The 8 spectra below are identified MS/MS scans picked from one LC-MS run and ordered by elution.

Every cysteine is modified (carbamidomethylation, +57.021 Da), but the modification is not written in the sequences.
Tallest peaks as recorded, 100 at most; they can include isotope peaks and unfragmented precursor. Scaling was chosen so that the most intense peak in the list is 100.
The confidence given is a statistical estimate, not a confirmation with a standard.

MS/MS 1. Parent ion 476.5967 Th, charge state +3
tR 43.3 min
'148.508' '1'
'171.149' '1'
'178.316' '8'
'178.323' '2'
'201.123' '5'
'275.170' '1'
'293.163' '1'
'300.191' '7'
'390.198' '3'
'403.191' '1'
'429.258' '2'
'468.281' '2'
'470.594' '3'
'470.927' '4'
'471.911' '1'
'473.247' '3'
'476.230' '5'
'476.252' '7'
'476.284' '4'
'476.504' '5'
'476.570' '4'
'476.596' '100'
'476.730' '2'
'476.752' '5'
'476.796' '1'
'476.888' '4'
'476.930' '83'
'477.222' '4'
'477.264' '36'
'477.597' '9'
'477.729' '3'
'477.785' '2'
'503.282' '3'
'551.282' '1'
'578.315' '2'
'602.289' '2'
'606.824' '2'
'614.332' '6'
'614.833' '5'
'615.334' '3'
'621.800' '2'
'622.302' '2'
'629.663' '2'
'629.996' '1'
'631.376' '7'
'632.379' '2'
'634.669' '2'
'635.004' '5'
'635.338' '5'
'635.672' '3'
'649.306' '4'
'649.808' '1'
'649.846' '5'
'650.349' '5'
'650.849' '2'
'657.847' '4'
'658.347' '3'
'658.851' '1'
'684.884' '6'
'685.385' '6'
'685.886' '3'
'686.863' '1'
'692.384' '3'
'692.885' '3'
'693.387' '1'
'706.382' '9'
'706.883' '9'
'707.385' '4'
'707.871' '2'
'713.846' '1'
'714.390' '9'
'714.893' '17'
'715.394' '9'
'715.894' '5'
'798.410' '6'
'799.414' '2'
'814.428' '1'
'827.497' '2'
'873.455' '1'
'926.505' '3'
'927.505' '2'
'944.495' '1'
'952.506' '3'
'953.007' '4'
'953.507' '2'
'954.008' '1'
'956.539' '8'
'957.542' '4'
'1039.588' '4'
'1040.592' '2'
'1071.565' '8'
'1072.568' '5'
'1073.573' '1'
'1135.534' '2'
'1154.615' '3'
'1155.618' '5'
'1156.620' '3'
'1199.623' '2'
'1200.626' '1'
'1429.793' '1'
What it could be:
#1 LSGDLKVPEDQVK: 99%
Formula: C62H106N16O22; Precursor neutral mass: 1426.768 Da; Order not fixed by the main ion series: V7-P8
What each peak is:
* 814.428 = y7
* 614.332 = y11^2
* 657.847 = y12^2 +S
* 473.247 = z4
* 602.289 = z5 +E
* 798.410 = z7 +VP
* 926.505 = z8 +K
* 1039.588 = z9 +L
* 1154.615 = z10 +D
* 201.123 = b2 +LS
* 275.170 = c3 +LSG
* 390.198 = c4 +D
* 503.282 = c5 +L
* 631.376 = c6 +K
* 827.497 = c8 +VP
* 956.539 = c9 +E
* 1071.565 = c10 +D
* 1199.623 = c11 +Q
* 649.846 = c12^2 +V
* 799.414 = z7+H
* 1040.592 = z9+H
* 1155.618 = z10+H
* 470.594 = precursor-H2O^3
* 476.596 = precursor^3
* 714.390 = precursor^2
* 470.927 = precursor-H2O^3 iso1
* 614.833 = y11^2 iso1
* 615.334 = y11^2 iso2
* 632.379 = c6 iso1
* 650.349 = c12^2 iso1
* 650.849 = c12^2 iso2
* 658.347 = y12^2 iso1
* 658.851 = y12^2 iso2
* 927.505 = z8 iso1
* 957.542 = c9 iso1
* 1072.568 = c10 iso1
* 1073.573 = c10 iso2
* 1156.620 = z10+H iso1
* 1200.626 = c11 iso1

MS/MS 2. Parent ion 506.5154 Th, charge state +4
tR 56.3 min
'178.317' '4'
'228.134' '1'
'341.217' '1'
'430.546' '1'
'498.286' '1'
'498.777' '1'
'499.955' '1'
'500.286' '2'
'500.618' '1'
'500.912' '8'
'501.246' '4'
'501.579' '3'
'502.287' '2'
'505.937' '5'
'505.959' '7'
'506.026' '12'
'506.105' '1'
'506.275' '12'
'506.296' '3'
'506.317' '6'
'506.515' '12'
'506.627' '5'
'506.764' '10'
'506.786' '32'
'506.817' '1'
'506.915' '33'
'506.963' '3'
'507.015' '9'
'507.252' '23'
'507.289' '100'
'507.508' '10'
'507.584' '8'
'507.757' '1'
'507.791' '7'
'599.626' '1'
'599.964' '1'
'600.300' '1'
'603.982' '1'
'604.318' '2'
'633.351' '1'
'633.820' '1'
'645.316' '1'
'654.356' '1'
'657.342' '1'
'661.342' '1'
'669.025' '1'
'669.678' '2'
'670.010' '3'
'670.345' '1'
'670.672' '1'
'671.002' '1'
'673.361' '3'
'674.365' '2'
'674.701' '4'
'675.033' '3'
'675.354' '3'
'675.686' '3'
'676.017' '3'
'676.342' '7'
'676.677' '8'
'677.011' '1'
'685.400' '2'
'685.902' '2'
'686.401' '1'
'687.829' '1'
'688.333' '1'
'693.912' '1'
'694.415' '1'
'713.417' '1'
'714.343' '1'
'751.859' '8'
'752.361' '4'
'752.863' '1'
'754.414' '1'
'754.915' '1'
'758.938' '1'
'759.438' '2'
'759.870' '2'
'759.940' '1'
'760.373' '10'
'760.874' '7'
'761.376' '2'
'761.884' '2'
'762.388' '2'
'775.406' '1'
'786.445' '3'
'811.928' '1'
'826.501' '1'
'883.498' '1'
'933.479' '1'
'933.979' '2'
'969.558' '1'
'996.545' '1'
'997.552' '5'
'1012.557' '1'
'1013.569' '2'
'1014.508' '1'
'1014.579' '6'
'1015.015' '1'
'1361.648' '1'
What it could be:
#1 LIEEDGGKIHRLEDWGR: 90%
Formula: C88H139N27O28; Precursor neutral mass: 2022.032 Da; Order not fixed by the main ion series: D5-R11, L12-E13, W15-G16
What each peak is:
* 599.626 = y15^3
* 502.287 = c4
* 633.351 = c11^2
* 754.414 = c13^2 +LE
* 811.928 = c14^2 +D
* 933.479 = c16^2 +WG
* 506.515 = precursor^4
* 506.764 = precursor^4 iso1
* 599.964 = y15^3 iso1
* 600.300 = y15^3 iso2
* 754.915 = c13^2 iso1
* 933.979 = c16^2 iso1

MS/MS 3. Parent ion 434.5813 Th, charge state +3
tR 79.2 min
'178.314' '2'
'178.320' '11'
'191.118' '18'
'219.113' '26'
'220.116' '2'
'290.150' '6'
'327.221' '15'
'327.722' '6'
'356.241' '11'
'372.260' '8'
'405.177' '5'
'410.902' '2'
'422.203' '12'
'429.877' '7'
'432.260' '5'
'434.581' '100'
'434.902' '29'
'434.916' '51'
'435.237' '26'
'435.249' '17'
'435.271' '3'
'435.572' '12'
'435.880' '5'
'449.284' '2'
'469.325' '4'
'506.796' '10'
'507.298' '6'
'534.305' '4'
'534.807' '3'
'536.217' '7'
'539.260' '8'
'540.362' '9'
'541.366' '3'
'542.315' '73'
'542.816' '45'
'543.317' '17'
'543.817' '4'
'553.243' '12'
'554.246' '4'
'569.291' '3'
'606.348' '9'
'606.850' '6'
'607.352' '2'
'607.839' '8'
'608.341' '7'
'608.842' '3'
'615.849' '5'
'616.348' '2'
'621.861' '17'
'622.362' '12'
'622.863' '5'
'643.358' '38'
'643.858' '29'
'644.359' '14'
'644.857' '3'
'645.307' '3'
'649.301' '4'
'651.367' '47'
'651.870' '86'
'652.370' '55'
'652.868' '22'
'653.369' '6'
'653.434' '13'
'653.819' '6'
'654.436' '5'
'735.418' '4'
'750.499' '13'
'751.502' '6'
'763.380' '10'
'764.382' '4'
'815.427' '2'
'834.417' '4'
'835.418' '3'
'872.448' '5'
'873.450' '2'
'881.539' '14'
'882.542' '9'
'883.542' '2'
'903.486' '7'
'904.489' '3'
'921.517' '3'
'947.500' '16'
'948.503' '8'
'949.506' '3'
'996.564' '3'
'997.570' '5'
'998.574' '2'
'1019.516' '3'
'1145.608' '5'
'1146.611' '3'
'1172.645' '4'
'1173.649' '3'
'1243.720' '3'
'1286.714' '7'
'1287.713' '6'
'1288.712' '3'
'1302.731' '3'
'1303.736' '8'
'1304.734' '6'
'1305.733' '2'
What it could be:
#1 AFADMIPAIKPK: 99%
Formula: C61H100N14O15S; Precursor neutral mass: 1300.722 Da; Order not fixed by the main ion series: K10-P11
What each peak is:
* 372.260 = y3 +KPK
* 653.434 = y6 +PAI
* 327.221 = y6^2
* 449.284 = y8^2 +MI
* 506.796 = y9^2 +D
* 542.315 = y10^2 +A
* 615.849 = y11^2 +F
* 410.902 = y11^3
* 356.241 = z3 +KPK
* 469.325 = z4 +I
* 540.362 = z5 +A
* 750.499 = z7 +IP
* 881.539 = z8 +M
* 996.564 = z9 +D
* 534.305 = z10^2 +A
* 607.839 = z11^2 +F
* 219.113 = b2 +AF
* 290.150 = b3 +A
* 405.177 = b4 +D
* 536.217 = b5 +M
* 422.203 = c4
* 553.243 = c5 +M
* 763.380 = c7 +IP
* 834.417 = c8 +A
* 947.500 = c9 +I
* 1172.645 = c11 +KP
* 751.502 = z7+H
* 882.542 = z8+H
* 997.570 = z9+H
* 191.118 = a2
* 434.581 = precursor^3
* 651.367 = precursor^2
* 220.116 = b2 iso1
* 327.722 = y6^2 iso1
* 434.916 = precursor^3 iso1
* 435.249 = precursor^3 iso2
* 507.298 = y9^2 iso1
* 534.807 = z10^2 iso1
* 541.366 = z5 iso1
* 542.816 = y10^2 iso1
* 543.317 = y10^2 iso2
* 543.817 = y10^2 iso3
* 554.246 = c5 iso1
* 608.341 = z11^2 iso1
* 608.842 = z11^2 iso2
* 616.348 = y11^2 iso1
* 654.436 = y6 iso1
* 764.382 = c7 iso1
* 835.418 = c8 iso1
* 883.542 = z8+H iso1
* 948.503 = c9 iso1
* 949.506 = c9 iso2
* 998.574 = z9+H iso1
* 1173.649 = c11 iso1

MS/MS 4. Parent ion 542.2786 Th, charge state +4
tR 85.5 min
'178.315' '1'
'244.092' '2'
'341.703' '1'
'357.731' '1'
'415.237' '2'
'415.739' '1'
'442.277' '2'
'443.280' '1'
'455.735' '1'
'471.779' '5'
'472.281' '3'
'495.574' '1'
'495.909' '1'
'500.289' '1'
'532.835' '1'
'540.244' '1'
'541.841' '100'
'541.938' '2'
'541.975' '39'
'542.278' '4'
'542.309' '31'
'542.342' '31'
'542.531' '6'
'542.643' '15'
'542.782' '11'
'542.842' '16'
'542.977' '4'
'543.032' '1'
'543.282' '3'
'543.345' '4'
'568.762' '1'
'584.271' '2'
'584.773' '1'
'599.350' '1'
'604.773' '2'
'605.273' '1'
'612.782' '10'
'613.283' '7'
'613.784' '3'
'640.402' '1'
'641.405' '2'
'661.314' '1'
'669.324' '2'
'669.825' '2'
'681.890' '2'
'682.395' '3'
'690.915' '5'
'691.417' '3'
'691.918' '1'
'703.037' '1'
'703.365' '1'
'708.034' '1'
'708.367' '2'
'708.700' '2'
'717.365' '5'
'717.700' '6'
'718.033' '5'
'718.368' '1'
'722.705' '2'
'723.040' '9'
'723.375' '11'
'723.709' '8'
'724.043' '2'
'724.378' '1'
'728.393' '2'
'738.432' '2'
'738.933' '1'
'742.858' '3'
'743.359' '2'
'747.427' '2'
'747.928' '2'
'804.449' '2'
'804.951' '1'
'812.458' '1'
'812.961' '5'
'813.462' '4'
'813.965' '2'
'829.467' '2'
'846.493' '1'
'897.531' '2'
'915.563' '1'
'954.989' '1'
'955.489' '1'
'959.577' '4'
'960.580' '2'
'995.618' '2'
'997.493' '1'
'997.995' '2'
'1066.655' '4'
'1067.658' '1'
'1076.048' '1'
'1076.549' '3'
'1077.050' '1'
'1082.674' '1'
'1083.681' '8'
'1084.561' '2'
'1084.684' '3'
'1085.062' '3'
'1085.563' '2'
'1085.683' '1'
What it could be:
#1 RNQAIVFLGWEPHPMNTR: 90%
Formula: C97H148N30O25S; Precursor neutral mass: 2165.085 Da; Order not fixed by the main ion series: N2-V6, W10-R18
What each peak is:
* 584.271 = y9^2
* 612.782 = y10^2 +G
* 669.324 = y11^2 +L
* 742.858 = y12^2 +F
* 495.574 = y12^3
* 604.773 = z10^2
* 661.314 = z11^2 +L
* 997.493 = z17^2
* 682.395 = b6
* 341.703 = b6^2
* 829.467 = b7 +F
* 415.237 = b7^2
* 471.779 = b8^2 +L
* 500.289 = b9^2 +G
* 846.493 = c7
* 959.577 = c8 +L
* 599.350 = c5-H
* 542.278 = precursor^4
* 722.705 = precursor^3
* 415.739 = b7^2 iso1
* 472.281 = b8^2 iso1
* 495.909 = y12^3 iso1
* 542.531 = precursor^4 iso1
* 542.782 = precursor^4 iso2
* 543.032 = precursor^4 iso3
* 584.773 = y9^2 iso1
* 605.273 = z10^2 iso1
* 613.283 = y10^2 iso1
* 613.784 = y10^2 iso2
* 669.825 = y11^2 iso1
* 743.359 = y12^2 iso1
* 960.580 = c8 iso1
* 997.995 = z17^2 iso1

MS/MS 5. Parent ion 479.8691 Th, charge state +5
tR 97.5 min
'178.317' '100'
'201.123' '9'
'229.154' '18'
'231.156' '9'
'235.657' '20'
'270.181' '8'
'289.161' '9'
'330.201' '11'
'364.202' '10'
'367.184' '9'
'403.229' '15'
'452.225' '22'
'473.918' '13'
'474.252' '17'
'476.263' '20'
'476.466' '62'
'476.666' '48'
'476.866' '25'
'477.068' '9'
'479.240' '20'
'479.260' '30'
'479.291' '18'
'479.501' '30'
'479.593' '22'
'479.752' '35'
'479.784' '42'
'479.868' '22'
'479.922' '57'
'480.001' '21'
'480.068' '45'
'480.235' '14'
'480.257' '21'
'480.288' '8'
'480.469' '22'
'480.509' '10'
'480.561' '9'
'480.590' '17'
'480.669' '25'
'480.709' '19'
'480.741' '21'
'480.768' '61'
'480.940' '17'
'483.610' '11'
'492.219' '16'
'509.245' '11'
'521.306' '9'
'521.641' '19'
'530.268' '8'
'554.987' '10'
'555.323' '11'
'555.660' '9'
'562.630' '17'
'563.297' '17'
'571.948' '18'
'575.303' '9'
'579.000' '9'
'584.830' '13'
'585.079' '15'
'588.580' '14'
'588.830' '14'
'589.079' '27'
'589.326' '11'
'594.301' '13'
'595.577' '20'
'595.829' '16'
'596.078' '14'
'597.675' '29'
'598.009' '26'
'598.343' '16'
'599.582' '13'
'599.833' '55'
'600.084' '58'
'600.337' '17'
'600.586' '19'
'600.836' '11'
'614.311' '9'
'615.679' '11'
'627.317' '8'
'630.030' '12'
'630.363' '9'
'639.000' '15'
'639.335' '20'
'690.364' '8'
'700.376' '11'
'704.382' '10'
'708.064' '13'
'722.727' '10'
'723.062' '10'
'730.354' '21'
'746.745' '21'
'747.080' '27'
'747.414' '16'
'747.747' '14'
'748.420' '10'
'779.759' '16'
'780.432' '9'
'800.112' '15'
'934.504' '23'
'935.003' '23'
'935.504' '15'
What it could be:
#1 RGDYLGATIQVIPHITDEIKR: 85%
#2 other: 15%
Formula: C106H175N31O32; Precursor neutral mass: 2394.309 Da; Order not fixed by the main ion series: R1-G2, D3-Y4, L5-A7, Q10-D17, E18-K20
What each peak is:
* 483.610 = y12^3
* 521.306 = y13^3 +I
* 554.987 = y14^3 +T
* 630.030 = z17^3
* 722.727 = z19^3 +DY
* 492.219 = b4
* 367.184 = b7^2 +LGA
* 474.252 = b9^2 +TI
* 231.156 = c2 +RG
* 509.245 = c4 +DY
* 934.504 = c17^2
* 746.745 = c20^3 +EIK
* 476.263 = precursor-H2O^5
* 476.466 = precursor-NH3^5
* 479.868 = precursor^5
* 599.582 = precursor^4
* 476.666 = precursor-NH3^5 iso1
* 476.866 = precursor-NH3^5 iso2
* 477.068 = precursor-NH3^5 iso3
* 480.068 = precursor^5 iso1
* 555.323 = y14^3 iso1
* 555.660 = y14^3 iso2
* 630.363 = z17^3 iso1
* 723.062 = z19^3 iso1
* 747.080 = c20^3 iso1
* 747.414 = c20^3 iso2
* 747.747 = c20^3 iso3
* 935.003 = c17^2 iso1
* 935.504 = c17^2 iso2

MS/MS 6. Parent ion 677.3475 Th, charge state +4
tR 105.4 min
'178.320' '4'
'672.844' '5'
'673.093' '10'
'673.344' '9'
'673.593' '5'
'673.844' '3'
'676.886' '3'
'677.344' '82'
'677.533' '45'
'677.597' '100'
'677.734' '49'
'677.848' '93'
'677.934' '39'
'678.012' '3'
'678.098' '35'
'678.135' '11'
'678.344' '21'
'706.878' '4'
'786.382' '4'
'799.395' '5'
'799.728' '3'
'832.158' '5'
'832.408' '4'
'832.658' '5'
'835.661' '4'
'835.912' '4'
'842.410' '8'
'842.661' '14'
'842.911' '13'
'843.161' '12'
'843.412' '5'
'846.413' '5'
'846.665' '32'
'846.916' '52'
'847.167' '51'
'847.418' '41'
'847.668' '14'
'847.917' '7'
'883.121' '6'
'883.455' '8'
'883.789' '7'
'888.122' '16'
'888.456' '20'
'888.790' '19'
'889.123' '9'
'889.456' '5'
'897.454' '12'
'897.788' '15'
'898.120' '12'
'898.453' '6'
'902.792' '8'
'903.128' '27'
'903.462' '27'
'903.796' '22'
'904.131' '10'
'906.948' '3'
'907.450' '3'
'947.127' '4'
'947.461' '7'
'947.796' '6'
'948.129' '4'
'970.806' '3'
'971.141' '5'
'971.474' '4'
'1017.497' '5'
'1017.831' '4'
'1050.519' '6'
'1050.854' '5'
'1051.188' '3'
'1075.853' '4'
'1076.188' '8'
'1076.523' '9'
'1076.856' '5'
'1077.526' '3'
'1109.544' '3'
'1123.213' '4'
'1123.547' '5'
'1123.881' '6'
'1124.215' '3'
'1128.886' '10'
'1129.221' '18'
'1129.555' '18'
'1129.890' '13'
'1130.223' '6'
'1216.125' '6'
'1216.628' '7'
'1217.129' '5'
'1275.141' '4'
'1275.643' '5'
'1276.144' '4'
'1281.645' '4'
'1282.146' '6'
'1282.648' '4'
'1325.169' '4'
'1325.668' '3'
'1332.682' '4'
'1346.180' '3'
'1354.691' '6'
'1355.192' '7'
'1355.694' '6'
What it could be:
#1 QMGATHAAVADQLADPASAILDIDRR: 99%
Formula: C113H188N36O39S; Precursor neutral mass: 2705.361 Da; Order not fixed by the main ion series: G3-L13, A14-R25
What each peak is:
* 706.878 = y13^2
* 1216.125 = z24^2
* 1281.645 = z25^2 +M
* 1275.141 = c25^2
* 672.844 = precursor-H2O^4
* 673.093 = precursor-NH3^4
* 677.344 = precursor^4
* 902.792 = precursor^3
* 673.344 = precursor-NH3^4 iso1
* 673.593 = precursor-NH3^4 iso2
* 673.844 = precursor-NH3^4 iso3
* 677.597 = precursor^4 iso1
* 677.848 = precursor^4 iso2
* 678.098 = precursor^4 iso3
* 1216.628 = z24^2 iso1
* 1217.129 = z24^2 iso2
* 1275.643 = c25^2 iso1
* 1276.144 = c25^2 iso2
* 1282.146 = z25^2 iso1
* 1282.648 = z25^2 iso2

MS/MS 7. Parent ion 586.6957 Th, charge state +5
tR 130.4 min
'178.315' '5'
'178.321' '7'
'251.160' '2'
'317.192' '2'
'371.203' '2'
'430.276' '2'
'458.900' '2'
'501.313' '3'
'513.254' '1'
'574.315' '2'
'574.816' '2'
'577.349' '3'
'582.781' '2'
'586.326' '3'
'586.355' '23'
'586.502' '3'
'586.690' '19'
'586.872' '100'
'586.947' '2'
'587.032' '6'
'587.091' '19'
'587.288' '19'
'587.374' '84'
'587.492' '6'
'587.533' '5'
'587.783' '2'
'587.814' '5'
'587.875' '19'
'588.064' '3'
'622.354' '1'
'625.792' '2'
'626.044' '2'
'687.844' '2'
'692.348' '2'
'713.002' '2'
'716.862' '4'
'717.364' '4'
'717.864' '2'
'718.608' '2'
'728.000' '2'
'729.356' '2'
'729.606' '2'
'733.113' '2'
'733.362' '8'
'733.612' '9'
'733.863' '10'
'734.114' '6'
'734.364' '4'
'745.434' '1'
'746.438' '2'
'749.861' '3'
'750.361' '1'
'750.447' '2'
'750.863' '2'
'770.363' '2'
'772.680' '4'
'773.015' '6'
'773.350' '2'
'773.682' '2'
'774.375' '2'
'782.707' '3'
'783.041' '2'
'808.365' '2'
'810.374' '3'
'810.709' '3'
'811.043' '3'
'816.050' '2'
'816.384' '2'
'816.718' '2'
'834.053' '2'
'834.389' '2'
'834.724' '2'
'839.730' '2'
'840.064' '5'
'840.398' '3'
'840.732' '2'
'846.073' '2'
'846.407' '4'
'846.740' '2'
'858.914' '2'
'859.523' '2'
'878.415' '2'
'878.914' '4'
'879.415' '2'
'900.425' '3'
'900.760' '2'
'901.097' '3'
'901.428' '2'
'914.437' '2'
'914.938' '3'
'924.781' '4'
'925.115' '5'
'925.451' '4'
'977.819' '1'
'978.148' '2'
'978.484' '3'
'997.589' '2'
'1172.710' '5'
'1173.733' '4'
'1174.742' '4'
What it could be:
#1 LTYAVGKDPDHAFDHDWFEAIALAAR: 90%
Formula: C135H193N35O39; Precursor neutral mass: 2928.442 Da; Order not fixed by the main ion series: L1-Y3, A4-G6, D8-H11, A12-F13, H15-D16, W17-A20
What each peak is:
* 317.192 = y3 +AAR
* 430.276 = y4 +L
* 501.313 = y5 +A
* 251.160 = y5^2
* 574.315 = y10^2
* 692.348 = z12^2
* 749.861 = z13^2 +D
* 858.914 = z15^2 +AF
* 770.363 = z20^3
* 846.073 = z23^3 +AVG
* 772.680 = b20^3
* 810.374 = b21^3 +I
* 834.053 = b22^3 +A
* 622.354 = c6
* 750.447 = c7 +K
* 716.862 = c13^2
* 774.375 = c14^2 +D
* 900.425 = c16^2 +HD
* 816.050 = c21^3
* 839.730 = c22^3 +A
* 924.781 = c25^3 +LAA
* 586.690 = precursor^5
* 733.113 = precursor^4
* 574.816 = y10^2 iso1
* 717.364 = c13^2 iso1
* 717.864 = c13^2 iso2
* 750.361 = z13^2 iso1
* 750.863 = z13^2 iso2
* 773.015 = b20^3 iso1
* 773.350 = b20^3 iso2
* 773.682 = b20^3 iso3
* 810.709 = b21^3 iso1
* 811.043 = b21^3 iso2
* 816.384 = c21^3 iso1
* 816.718 = c21^3 iso2
* 834.389 = b22^3 iso1
* 834.724 = b22^3 iso2
* 840.064 = c22^3 iso1
* 840.398 = c22^3 iso2
* 840.732 = c22^3 iso3
* 846.407 = z23^3 iso1
* 846.740 = z23^3 iso2
* 925.115 = c25^3 iso1
* 925.451 = c25^3 iso2

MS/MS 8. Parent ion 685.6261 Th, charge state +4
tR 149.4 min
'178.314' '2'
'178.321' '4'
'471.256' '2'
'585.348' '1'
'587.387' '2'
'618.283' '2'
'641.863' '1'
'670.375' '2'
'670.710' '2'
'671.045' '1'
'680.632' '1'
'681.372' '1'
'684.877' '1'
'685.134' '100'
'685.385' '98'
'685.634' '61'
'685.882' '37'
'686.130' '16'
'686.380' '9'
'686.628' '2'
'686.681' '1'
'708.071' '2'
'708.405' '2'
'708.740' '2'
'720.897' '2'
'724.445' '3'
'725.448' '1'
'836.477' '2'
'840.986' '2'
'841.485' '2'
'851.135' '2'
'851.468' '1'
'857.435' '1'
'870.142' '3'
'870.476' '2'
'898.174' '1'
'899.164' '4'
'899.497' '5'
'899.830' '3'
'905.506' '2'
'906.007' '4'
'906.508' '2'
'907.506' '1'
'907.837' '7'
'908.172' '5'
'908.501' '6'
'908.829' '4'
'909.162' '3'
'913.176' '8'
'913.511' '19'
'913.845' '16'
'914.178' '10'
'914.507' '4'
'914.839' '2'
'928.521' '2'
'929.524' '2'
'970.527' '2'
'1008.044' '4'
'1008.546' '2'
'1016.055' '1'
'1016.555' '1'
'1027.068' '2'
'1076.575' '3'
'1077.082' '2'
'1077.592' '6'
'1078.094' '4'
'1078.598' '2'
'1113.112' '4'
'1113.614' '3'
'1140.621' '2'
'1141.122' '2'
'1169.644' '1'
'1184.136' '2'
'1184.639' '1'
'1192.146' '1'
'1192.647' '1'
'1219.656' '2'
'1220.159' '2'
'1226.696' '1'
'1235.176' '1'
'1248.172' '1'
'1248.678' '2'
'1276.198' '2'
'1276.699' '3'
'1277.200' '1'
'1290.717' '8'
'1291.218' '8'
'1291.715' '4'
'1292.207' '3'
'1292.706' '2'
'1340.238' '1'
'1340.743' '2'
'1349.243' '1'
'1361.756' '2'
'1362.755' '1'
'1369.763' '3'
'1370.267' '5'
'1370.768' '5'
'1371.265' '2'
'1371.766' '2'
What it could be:
#1 VEKVTDILKEGQEVEVLVLDVDNR: 90%
Formula: C119H203N31O42; Precursor neutral mass: 2738.475 Da; Order not fixed by the main ion series: V1-E2, V4-K9, E10-V18, D20-R24
What each peak is:
* 618.283 = y5
* 857.435 = y15^2
* 1192.146 = y21^2
* 1184.136 = z21^2
* 1248.172 = z22^2 +K
* 670.375 = b18^3
* 708.071 = b19^3 +L
* 681.372 = precursor-NH3^4
* 670.710 = b18^3 iso1
* 671.045 = b18^3 iso2
* 708.405 = b19^3 iso1
* 708.740 = b19^3 iso2
* 1184.639 = z21^2 iso1
* 1192.647 = y21^2 iso1
* 1248.678 = z22^2 iso1

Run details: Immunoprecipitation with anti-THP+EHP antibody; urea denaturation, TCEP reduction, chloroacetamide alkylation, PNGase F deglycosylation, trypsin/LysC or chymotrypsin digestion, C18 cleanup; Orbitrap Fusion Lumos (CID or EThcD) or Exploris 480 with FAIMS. The peptides come from proteins digested with trypsin. MS2 fragmentation method: EThcD.